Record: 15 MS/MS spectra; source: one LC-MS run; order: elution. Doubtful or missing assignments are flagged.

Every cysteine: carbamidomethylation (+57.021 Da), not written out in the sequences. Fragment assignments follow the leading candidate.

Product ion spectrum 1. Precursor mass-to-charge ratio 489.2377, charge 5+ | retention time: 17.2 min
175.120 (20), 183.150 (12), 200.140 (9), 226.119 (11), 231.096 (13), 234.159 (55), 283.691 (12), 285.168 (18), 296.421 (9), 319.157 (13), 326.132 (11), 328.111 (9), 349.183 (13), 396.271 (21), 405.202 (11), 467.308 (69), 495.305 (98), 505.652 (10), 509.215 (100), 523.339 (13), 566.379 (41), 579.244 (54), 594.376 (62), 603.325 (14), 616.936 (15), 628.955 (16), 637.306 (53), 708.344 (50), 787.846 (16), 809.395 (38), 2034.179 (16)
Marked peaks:
| m/z | ion |
|---|---|
| 175.120 | y_1 +R |
| 349.183 | y_3 +SS |
| 509.215 | y_4 +C |
| 637.306 | y_5 +K |
| 319.157 | y_5^2+ |
| 708.344 | y_6 +A |
| 809.395 | y_7 +T |
| 405.202 | y_7^2+ |
| 787.846 | y_13^2+ |
| 285.168 | b_3 +AGR |
| 495.305 | b_5 +PI |
| 594.376 | b_6 +V |
| 467.308 | a_5 |
| 566.379 | a_6 |
| 200.140 | int AK |
| 231.096 | int ET |
Peptide call: AGRPIVICDKDDYETAKCSSR as its M+1 isotope, confident, 99%
Mods: only the fixed ones | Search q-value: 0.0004

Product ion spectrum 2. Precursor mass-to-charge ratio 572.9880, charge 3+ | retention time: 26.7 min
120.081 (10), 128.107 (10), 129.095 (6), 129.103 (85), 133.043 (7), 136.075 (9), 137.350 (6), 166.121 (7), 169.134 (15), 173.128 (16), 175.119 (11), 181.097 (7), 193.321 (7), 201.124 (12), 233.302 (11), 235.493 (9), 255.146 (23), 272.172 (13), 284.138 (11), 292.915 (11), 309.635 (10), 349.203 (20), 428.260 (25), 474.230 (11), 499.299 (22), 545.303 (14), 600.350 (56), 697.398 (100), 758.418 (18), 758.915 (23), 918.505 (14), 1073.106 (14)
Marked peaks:
| m/z | ion |
|---|---|
| 175.119 | y_1 +R |
| 272.172 | y_2 +P |
| 428.260 | y_4 +GV |
| 499.299 | y_5 +A |
| 600.350 | y_6 +T |
| 697.398 | y_7 +P |
| 349.203 | y_7^2+ |
| 758.418 | y_14^2+ |
| 201.124 | b_2 +VT |
| 545.303 | b_5 +TSR |
| 918.505 | b_8 +IPY |
| 255.146 | y_2-NH3 |
| 173.128 | a_2 |
| 136.075 | imm Y |
| 758.915 | y_14^2+ iso1 |
Peptide call: VTTSRIPYTPTAGVPR as its M+1 isotope, confident, 99%
Mods: none | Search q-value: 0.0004

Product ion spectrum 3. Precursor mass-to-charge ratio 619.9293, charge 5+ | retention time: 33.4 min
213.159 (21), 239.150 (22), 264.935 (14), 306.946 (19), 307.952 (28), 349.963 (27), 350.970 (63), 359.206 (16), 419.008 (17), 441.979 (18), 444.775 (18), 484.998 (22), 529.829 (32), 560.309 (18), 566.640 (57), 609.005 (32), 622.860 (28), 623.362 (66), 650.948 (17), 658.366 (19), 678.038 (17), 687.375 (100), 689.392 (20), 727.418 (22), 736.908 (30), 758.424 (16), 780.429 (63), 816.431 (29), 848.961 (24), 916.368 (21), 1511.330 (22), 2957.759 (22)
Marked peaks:
| m/z | ion |
|---|---|
| 359.206 | y_3 +PSR |
| 444.775 | y_7^2+ |
| 529.829 | y_9^2+ +GI |
| 622.860 | y_11^2+ +GE |
| 687.375 | y_12^2+ +E |
| 736.908 | y_13^2+ +V |
| 780.429 | y_14^2+ +S |
| 848.961 | y_15^2+ +H |
| 609.005 | y_16^3+ +K |
| 689.392 | y_18^3+ +LQ |
| 916.368 | b_8 |
| 758.424 | y_6-NH3 |
| 623.362 | y_11^2+ iso1 |
Peptide call: FAHTNSEELLQKHSVEGEGIILFRPSR as its M+1 isotope, probable, 90%
Mods: none | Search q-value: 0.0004

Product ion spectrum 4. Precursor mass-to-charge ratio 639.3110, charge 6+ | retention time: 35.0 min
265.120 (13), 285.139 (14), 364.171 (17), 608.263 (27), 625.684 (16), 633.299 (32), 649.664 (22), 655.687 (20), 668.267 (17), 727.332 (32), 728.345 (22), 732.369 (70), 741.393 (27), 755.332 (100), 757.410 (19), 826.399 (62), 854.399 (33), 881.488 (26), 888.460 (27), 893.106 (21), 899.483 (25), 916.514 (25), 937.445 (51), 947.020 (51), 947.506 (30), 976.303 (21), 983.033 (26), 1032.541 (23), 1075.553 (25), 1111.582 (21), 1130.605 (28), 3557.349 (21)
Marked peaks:
| m/z | ion |
|---|---|
| 916.514 | y_8 |
| 1130.605 | y_10 +VD |
| 881.488 | y_16^2+ |
| 947.020 | y_17^2+ +M |
| 1075.553 | y_20^2+ +DAA |
| 608.263 | b_5 |
| 755.332 | b_6 +F |
| 854.399 | b_7 +V |
| 899.483 | y_8-NH3 |
| 937.445 | b_8-H2O |
| 727.332 | a_6 |
| 826.399 | a_7 |
| 265.120 | int TY |
Peptide call: SRCFGFVTYSSGEEADAAMAARPHVVDGTNVELKR as its M+3 isotope, possible, 60%

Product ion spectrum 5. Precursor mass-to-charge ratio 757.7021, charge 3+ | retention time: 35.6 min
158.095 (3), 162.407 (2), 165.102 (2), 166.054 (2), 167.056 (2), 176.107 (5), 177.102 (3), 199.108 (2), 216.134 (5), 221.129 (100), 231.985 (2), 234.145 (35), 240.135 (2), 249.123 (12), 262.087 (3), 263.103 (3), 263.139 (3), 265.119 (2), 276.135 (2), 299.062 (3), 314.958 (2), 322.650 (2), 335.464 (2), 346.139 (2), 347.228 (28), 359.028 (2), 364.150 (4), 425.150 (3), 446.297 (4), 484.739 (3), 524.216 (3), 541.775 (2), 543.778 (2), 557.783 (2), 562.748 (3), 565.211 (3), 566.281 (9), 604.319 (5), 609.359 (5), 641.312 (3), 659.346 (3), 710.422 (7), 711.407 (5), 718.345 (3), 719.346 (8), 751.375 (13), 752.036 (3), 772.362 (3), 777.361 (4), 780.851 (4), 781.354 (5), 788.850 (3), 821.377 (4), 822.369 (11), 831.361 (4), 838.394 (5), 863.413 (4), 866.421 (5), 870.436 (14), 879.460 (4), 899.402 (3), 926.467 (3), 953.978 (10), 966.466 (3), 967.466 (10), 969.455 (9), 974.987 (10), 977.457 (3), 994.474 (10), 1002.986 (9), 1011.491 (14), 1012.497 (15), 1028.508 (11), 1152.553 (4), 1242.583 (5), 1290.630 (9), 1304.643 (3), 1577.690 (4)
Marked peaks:
| m/z | ion |
|---|---|
| 234.145 | y_2 +SK |
| 347.228 | y_3 +L |
| 446.297 | y_4 +V |
| 609.359 | y_5 +Y |
| 870.436 | y_7 +CT |
| 1028.508 | y_9 +GT |
| 953.978 | y_16^2+ |
| 1011.491 | y_17^2+ +D |
| 249.123 | b_2 +TF |
| 364.150 | b_3 +D |
| 967.466 | b_8 |
| 1242.583 | b_10 +FQ |
| 780.851 | b_13^2+ +GTC |
| 831.361 | b_14^2+ +T |
| 216.134 | y_2-H2O |
| 1002.986 | y_17-NH3^2+ |
| 346.139 | b_3-H2O |
| 641.312 | b_11-H2O^2+ |
| 822.369 | b_14-H2O^2+ |
| 221.129 | a_2 |
| 751.375 | prec-H2O^3+ |
| 262.087 | int TC |
| 263.103 | int FD |
| 263.139 | int YV |
| 265.119 | int TY |
| 276.135 | int FQ |
| 425.150 | int CTY |
| 524.216 | int CTYV |
| 781.354 | b_13^2+ iso1 |
Peptide call: TFDGKRFDFQGTCTYVLSK as its M+1 isotope, confident, 99%
Mods: only the fixed ones | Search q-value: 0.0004

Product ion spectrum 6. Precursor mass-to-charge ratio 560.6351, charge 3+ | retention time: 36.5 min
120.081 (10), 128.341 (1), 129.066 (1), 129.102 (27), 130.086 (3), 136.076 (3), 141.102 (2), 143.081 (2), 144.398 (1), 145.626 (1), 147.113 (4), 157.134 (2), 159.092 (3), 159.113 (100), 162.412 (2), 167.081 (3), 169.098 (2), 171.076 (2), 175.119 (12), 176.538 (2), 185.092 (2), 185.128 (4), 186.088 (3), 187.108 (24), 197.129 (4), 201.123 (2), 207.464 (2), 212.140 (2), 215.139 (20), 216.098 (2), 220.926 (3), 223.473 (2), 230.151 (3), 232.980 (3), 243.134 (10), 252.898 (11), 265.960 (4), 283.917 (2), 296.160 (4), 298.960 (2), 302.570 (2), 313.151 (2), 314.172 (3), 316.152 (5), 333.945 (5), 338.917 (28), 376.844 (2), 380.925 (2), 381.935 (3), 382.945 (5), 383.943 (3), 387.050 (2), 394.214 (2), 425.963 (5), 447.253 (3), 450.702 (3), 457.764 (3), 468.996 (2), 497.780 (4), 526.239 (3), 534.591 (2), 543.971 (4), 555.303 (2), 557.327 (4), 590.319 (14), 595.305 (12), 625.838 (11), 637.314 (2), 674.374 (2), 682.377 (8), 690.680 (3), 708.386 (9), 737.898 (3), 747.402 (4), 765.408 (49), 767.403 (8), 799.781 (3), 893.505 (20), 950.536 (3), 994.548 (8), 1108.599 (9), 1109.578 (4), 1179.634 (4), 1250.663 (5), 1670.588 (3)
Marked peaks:
| m/z | ion |
|---|---|
| 175.119 | y_1 +R |
| 595.305 | y_4 +CFI |
| 708.386 | y_5 +I |
| 765.408 | y_6 +G |
| 893.505 | y_7 +K |
| 447.253 | y_7^2+ |
| 994.548 | y_8 +T |
| 497.780 | y_8^2+ |
| 1108.599 | y_9 +N |
| 1179.634 | y_10 +A |
| 590.319 | y_10^2+ |
| 1250.663 | y_11 +A |
| 625.838 | y_11^2+ |
| 682.377 | y_12^2+ +L |
| 187.108 | b_2 +SV |
| 316.152 | b_3 +E |
| 737.898 | y_13-H2O^2+ |
| 169.098 | b_2-H2O |
| 159.113 | a_2 |
| 143.081 | int AA |
| 157.134 | int LA-CO |
| 185.128 | int LA |
| 186.088 | int AN |
| 212.140 | int TK-H2O |
| 215.139 | int EL-CO |
| 216.098 | int NT |
| 230.151 | int TK |
| 243.134 | int EL |
| 296.160 | int ELA-H2O |
| 314.172 | int ELA |
| 120.081 | imm F |
Peptide call: SVELAANTKGICFIR as its M+1 isotope, possible, 50% / SVELAANTKGICFLR as its M+1 isotope, possible, 50%

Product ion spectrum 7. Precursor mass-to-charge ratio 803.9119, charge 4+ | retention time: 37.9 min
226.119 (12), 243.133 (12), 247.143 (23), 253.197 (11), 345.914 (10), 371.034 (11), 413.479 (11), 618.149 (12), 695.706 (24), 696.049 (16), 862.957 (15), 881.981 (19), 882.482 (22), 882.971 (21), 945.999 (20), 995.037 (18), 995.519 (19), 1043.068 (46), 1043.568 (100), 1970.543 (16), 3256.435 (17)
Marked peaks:
| m/z | ion |
|---|---|
| 881.981 | y_15^2+ |
| 945.999 | y_16^2+ +Q |
| 1043.068 | y_18^2+ +PP |
| 695.706 | y_18^3+ |
| 247.143 | b_2 +VF |
| 882.482 | y_15^2+ iso1 |
| 1043.568 | y_18^2+ iso1 |
Peptide call: VFLESGDTYNPPQPTVRPLKTEVCTFSK as its M+2 isotope, possible, 60%

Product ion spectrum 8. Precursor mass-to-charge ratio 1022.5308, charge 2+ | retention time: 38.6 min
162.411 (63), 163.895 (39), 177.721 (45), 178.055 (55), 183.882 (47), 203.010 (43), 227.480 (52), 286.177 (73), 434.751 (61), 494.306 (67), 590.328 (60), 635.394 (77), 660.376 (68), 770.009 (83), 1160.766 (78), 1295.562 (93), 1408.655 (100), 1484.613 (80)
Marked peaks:
| m/z | ion |
|---|---|
| 660.376 | y_6 |
| 1295.562 | y_11 |
| 1408.655 | y_12 +I |
| 286.177 | b_3 +TAI |
| 635.394 | b_6 +VHL |
Peptide call: TAIVHLINYQDDAELATR as its M+1 isotope, possible, 50%

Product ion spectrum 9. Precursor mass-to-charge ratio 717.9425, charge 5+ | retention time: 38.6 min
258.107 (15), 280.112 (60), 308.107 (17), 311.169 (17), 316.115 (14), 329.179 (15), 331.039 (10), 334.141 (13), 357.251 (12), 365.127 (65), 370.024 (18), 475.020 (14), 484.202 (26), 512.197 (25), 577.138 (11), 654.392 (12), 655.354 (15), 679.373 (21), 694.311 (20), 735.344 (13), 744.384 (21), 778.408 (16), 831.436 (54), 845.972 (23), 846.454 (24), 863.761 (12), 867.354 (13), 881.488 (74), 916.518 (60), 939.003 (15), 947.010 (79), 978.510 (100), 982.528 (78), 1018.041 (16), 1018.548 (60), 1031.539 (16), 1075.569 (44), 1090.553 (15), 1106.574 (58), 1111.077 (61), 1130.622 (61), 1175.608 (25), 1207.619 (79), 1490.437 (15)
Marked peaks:
| m/z | ion |
|---|---|
| 916.518 | y_8 |
| 1031.539 | y_9 +D |
| 1130.622 | y_10 +V |
| 845.972 | y_15^2+ |
| 881.488 | y_16^2+ +A |
| 947.010 | y_17^2+ +M |
| 982.528 | y_18^2+ +A |
| 655.354 | y_18^3+ |
| 1018.041 | y_19^2+ +A |
| 1075.569 | y_20^2+ +D |
| 1111.077 | y_21^2+ +A |
| 1175.608 | y_22^2+ +E |
| 308.107 | b_2 +CF |
| 365.127 | b_3 +G |
| 512.197 | b_4 +F |
| 280.112 | a_2 |
| 484.202 | a_4 |
| 258.107 | int ADA |
| 316.115 | int GEE |
| 1018.548 | y_19^2+ iso1 |
Peptide call: CFGFVTYSSGEEADAAMAARPHVVDGTNVELKR as its M+1 isotope, probable, 90%
Mods: only the fixed ones | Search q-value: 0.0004

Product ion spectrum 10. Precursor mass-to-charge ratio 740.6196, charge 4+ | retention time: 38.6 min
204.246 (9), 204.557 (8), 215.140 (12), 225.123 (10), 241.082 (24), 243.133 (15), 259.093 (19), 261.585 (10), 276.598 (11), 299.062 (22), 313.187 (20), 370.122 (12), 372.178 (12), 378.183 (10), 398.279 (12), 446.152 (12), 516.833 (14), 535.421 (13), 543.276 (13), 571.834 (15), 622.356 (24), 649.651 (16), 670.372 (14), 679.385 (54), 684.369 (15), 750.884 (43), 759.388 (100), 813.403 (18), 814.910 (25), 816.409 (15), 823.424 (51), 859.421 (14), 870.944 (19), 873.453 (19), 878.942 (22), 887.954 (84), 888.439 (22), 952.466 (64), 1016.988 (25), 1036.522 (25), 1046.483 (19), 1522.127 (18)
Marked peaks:
| m/z | ion |
|---|---|
| 571.834 | y_9^2+ |
| 622.356 | y_10^2+ +T |
| 679.385 | y_11^2+ +N |
| 759.388 | y_12^2+ +C |
| 823.424 | y_13^2+ +Q |
| 887.954 | y_14^2+ +E |
| 952.466 | y_15^2+ +E |
| 1016.988 | y_16^2+ +E |
| 313.187 | b_3 +IAQ |
| 684.369 | b_6 +LEE |
| 813.403 | b_7 +E |
| 670.372 | y_11-H2O^2+ |
| 750.884 | y_12-NH3^2+ |
| 814.910 | y_13-NH3^2+ |
| 878.942 | y_14-H2O^2+ |
| 215.140 | int LE-CO |
| 225.123 | int LE-H2O |
| 241.082 | int EE-H2O |
| 243.133 | int LE |
| 259.093 | int EE |
| 372.178 | int LEE |
Peptide call: IAQLEEELEEEQCNTELVNDRLKR as its M+1 isotope, probable, 90%
Mods: only the fixed ones | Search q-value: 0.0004

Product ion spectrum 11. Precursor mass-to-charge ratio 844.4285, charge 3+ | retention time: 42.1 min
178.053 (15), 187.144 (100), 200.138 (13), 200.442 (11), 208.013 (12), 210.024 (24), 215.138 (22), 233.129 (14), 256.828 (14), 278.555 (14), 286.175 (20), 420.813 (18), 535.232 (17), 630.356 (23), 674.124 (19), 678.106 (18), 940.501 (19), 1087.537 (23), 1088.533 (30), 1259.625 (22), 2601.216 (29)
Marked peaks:
| m/z | ion |
|---|---|
| 630.356 | y_6 |
| 1087.537 | y_18^2+ |
| 215.138 | b_2 +TL |
| 286.175 | b_3 +A |
| 187.144 | a_2 |
Peptide call: TLAAPYAEEYKEQMFKAVGEVR as its M+1 isotope, possible, 60%

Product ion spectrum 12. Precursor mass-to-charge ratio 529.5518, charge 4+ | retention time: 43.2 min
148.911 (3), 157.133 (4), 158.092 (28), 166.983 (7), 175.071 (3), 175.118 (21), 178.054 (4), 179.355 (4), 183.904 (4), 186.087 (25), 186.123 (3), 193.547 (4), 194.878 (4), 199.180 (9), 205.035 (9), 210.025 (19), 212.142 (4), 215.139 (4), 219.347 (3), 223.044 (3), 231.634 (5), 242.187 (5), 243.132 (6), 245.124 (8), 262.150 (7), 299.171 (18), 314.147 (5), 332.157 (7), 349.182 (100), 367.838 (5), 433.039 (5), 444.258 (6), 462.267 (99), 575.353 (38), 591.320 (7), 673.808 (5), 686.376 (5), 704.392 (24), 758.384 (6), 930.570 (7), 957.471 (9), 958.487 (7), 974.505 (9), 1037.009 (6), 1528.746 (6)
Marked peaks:
| m/z | ion |
|---|---|
| 175.118 | y_1 +R |
| 262.150 | y_2 +S |
| 349.182 | y_3 +S |
| 462.267 | y_4 +L |
| 231.634 | y_4^2+ |
| 575.353 | y_5 +I |
| 704.392 | y_6 +E |
| 930.570 | y_8 +LI |
| 186.087 | b_2 +NA |
| 299.171 | b_3 +I |
| 957.471 | b_10 |
| 245.124 | y_2-NH3 |
| 332.157 | y_3-NH3 |
| 444.258 | y_4-H2O |
| 686.376 | y_6-H2O |
| 158.092 | a_2 |
| 175.071 | int SS |
| 186.123 | int KG |
| 215.139 | int IE-CO |
| 242.187 | int IK |
| 243.132 | int IE |
Peptide call: NAIKGAGTDEKVLIEILSSR as its M+1 isotope, confident, 99%
Mods: none | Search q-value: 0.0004

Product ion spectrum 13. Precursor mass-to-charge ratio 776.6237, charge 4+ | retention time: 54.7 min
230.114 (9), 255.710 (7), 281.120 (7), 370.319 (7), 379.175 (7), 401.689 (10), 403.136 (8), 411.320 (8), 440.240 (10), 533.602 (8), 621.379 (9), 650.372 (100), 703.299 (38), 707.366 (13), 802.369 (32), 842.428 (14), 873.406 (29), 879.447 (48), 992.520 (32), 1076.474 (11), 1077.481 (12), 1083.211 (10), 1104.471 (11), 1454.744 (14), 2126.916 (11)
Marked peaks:
| m/z | ion |
|---|---|
| 440.240 | y_3 +QHR |
| 650.372 | y_5 +PI |
| 879.447 | y_8 +GGD |
| 992.520 | y_9 +L |
| 1454.744 | y_13 |
| 842.428 | y_15^2+ +TQ |
| 703.299 | b_6 |
| 802.369 | b_7 +V |
| 401.689 | b_7^2+ |
| 873.406 | b_8 +A |
| 1104.471 | b_10 +CA |
| 1076.474 | a_10 |
| 230.114 | int TQ |
| 1077.481 | a_10 iso1 |
Peptide call: SSRDEQVACAMLATQLDSFLGGDPIQHR as its M+1 isotope, probable, 90%
Mods: only the fixed ones | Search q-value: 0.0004

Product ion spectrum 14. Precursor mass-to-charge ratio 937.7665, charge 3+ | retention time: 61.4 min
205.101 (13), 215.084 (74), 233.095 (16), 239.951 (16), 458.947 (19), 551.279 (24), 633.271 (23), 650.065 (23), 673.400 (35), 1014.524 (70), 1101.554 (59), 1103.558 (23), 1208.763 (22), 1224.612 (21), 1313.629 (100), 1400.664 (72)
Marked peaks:
| m/z | ion |
|---|---|
| 673.400 | y_6 |
| 1014.524 | y_9 +PED |
| 1101.554 | y_10 +S |
| 551.279 | y_10^2+ |
| 1313.629 | y_12 +PD |
| 1400.664 | y_13 +S |
| 233.095 | b_2 +MT |
| 215.084 | b_2-H2O |
| 205.101 | a_2 |
| 633.271 | int PSWFD |
Peptide call: MTMPSWFDLMGLSPDSPEDEAGIKR as its M+1 isotope, probable, 90%
Mods: none | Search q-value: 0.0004

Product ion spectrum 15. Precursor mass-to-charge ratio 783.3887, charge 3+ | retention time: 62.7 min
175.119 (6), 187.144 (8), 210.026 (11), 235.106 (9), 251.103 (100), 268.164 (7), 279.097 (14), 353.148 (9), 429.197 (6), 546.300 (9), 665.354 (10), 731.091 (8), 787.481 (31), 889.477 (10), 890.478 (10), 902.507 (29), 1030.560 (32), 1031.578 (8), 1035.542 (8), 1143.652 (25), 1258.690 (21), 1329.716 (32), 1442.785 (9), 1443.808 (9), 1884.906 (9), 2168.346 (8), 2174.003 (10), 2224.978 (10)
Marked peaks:
| m/z | ion |
|---|---|
| 175.119 | y_1 +R |
| 546.300 | y_5 |
| 787.481 | y_7 +KI |
| 902.507 | y_8 +D |
| 1030.560 | y_9 +Q |
| 1143.652 | y_10 +L |
| 1258.690 | y_11 +D |
| 1329.716 | y_12 +A |
| 665.354 | y_12^2+ |
| 1442.785 | y_13 +I |
| 889.477 | y_16^2+ +YAT |
| 279.097 | b_2 +DY |
| 251.103 | a_2 |
| 235.106 | int YA |
Peptide call: DYSGFYATIADLQDKIQAATR as its M+1 isotope, confident, 99%
Mods: none | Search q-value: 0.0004

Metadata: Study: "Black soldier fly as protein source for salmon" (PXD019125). The biological material was derived from Salmo salar. Experimental condition: material: skin mucus; time: 7 weeks of feeding. Digest: trypsin. Instrument used: Q Exactive. Fragmentation used: HCD.